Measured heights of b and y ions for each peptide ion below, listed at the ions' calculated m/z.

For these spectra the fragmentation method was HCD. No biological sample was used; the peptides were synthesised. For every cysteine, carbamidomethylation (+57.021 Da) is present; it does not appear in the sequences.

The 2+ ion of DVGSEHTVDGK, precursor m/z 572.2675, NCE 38
929.432/72 (y9)
872.411/20 (y8)
726.305/25 (b7)
519.277/27 (y5)
465.220/24 (y9^2+)
319.161/22 (y3)
215.103/19 (b2)
204.134/100 (y2)
147.113/43 (y1)

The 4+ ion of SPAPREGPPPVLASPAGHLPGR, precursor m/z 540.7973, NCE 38
1085.574/8 (b11)
1075.601/24 (y11)
962.517/41 (y10)
891.480/44 (y9)
804.448/100 (y8)
792.400/17 (b8)
707.395/25 (y7)
695.347/87 (b7)
684.891/19 (y14^2+)
636.365/55 (y13^2+)
636.358/55 (y6)
635.351/7 (b13^2+)
587.838/6 (y12^2+)
579.336/15 (y5)
543.291/13 (b11^2+)
538.304/20 (y11^2+)
509.283/6 (b5)
493.756/14 (b10^2+)
481.762/12 (y10^2+)
446.243/55 (y9^2+)
445.230/39 (b9^2+)
442.277/33 (y4)
402.727/93 (y8^2+)
396.704/68 (b8^2+)
354.201/12 (y7^2+)
353.182/37 (b4)
348.177/16 (b7^2+)
329.193/91 (y3)
318.682/17 (y6^2+)
290.172/7 (y5^2+)
256.129/23 (b3)
255.145/6 (b5^2+)
232.140/5 (y2)
185.092/46 (b2)
175.119/27 (y1)

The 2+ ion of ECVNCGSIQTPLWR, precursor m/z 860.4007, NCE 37
1430.721/17 (y12)
1331.652/53 (y11)
1217.609/45 (y10)
1057.579/73 (y9)
1000.557/23 (y8)
913.525/28 (y7)
800.441/47 (y6)
672.383/38 (y5)
571.335/100 (y4)
503.192/4 (b4)
474.282/7 (y3)
457.266/3 (y7^2+)
389.149/5 (b3)
361.198/21 (y2)
290.081/61 (b2)
175.119/46 (y1)

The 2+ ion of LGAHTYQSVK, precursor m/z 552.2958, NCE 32
990.500/10 (y9)
957.479/7 (b9)
933.479/6 (y8)
862.442/19 (y7)
858.410/23 (b8)
771.378/13 (b7)
725.383/68 (y6)
643.320/9 (b6)
624.335/30 (y5)
495.754/85 (y9^2+)
480.257/14 (b5)
479.243/1 (b9^2+)
467.243/29 (y8^2+)
461.272/9 (y4)
431.725/100 (y7^2+)
429.709/7 (b8^2+)
386.193/5 (b7^2+)
379.209/21 (b4)
363.195/1 (y6^2+)
333.213/21 (y3)
246.181/15 (y2)
242.150/5 (b3)
171.113/27 (b2)
147.113/61 (y1)

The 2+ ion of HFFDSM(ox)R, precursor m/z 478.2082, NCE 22
818.350/66 (y6)
781.297/3 (b6)
671.282/100 (y5)
547.230/19 (b4)
524.213/12 (y4)
432.203/4 (b3)
409.679/3 (y6^2+)
409.186/23 (y3)
285.135/77 (b2)
175.119/3 (y1)

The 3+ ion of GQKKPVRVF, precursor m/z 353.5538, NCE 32
745.472/11 (y6)
617.377/100 (y5)
520.324/39 (y4)
442.277/3 (b4)
421.256/28 (y3)
309.192/14 (y5^2+)
265.155/2 (y2)
186.087/6 (b2)
166.086/11 (y1)

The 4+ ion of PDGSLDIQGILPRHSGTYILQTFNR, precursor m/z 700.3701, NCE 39
1436.728/7 (y12)
1212.637/6 (y10)
1054.568/16 (y8)
1051.069/9 (y18^2+)
987.039/26 (y17^2+)
954.484/8 (b18^2+)
901.987/11 (y15^2+)
891.505/28 (y7)
883.416/12 (b9)
845.445/23 (y14^2+)
837.439/8 (b23^3+)
822.429/5 (b16^2+)
788.417/5 (b22^3+)
778.421/89 (y6)
698.336/12 (b7)
665.337/100 (y5)
650.338/4 (y11^2+)
585.251/94 (b6)
582.304/5 (b17^3+)
578.311/5 (y9^2+)
548.622/5 (b16^3+)
537.278/90 (y4)
470.225/9 (b5)
436.230/32 (y3)
357.140/28 (b4)
289.162/17 (y2)
270.108/34 (b3)
213.087/46 (b2)
175.119/70 (y1)

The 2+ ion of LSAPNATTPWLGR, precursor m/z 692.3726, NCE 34
1112.585/53 (y10)
1015.532/44 (y9)
901.489/38 (y8)
853.441/15 (b9)
830.452/78 (y7)
729.404/51 (y6)
628.357/86 (y5)
592.315/12 (y11^2+)
556.796/56 (y10^2+)
345.224/10 (y3)
272.160/15 (b3)
232.140/25 (y2)
201.123/62 (b2)
175.119/100 (y1)

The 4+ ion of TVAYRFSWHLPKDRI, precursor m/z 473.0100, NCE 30
741.462/11 (y6)
628.378/86 (y5)
596.662/20 (y14^3+)
563.639/100 (y13^3+)
539.960/5 (y12^3+)
439.764/4 (y7^2+)
371.235/3 (y6^2+)
314.692/16 (y5^2+)
288.203/5 (y2)
201.123/15 (b2)
132.102/8 (y1)

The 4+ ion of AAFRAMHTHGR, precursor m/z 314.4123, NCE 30
809.384/5 (y7)
738.346/3 (y6)
607.306/10 (y5)
556.780/7 (y9^2+)
483.246/4 (y8^2+)
470.247/83 (y4)
446.251/18 (b4)
405.195/4 (y7^2+)
395.202/17 (y10^3+)
371.523/9 (y9^3+)
369.199/100 (y3)
235.627/32 (y4^2+)
232.140/80 (y2)
223.629/2 (b4^2+)
185.103/49 (y3^2+)
175.119/46 (y1)
143.081/12 (b2)

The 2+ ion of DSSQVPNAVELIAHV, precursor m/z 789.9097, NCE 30
1376.753/1 (y13)
1289.721/1 (y12)
1161.663/8 (y11)
1062.594/100 (y10)
965.541/3 (y9)
898.427/1 (b9)
851.499/2 (y8)
799.358/1 (b8)
780.461/5 (y7)
681.393/5 (y6)
645.364/1 (y12^2+)
614.278/1 (b6)
581.335/4 (y11^2+)
552.350/3 (y5)
531.801/12 (y10^2+)
517.225/25 (b5)
439.266/4 (y4)
418.157/33 (b4)
326.182/4 (y3)
290.098/2 (b3)
255.145/4 (y2)
203.066/11 (b2)

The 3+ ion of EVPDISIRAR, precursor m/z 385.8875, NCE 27
830.484/1 (y7)
715.457/1 (y6)
602.373/1 (y5)
515.341/1 (y4)
513.806/1 (y9^2+)
491.272/1 (b9^2+)
464.272/100 (y8^2+)
455.753/5 (b8^2+)
415.746/34 (y7^2+)
402.257/1 (y3)
358.232/35 (y6^2+)
326.171/1 (b3)
301.690/3 (y5^2+)
258.174/1 (y4^2+)
246.156/1 (y2)
229.118/3 (b2)
201.632/1 (y3^2+)
175.119/2 (y1)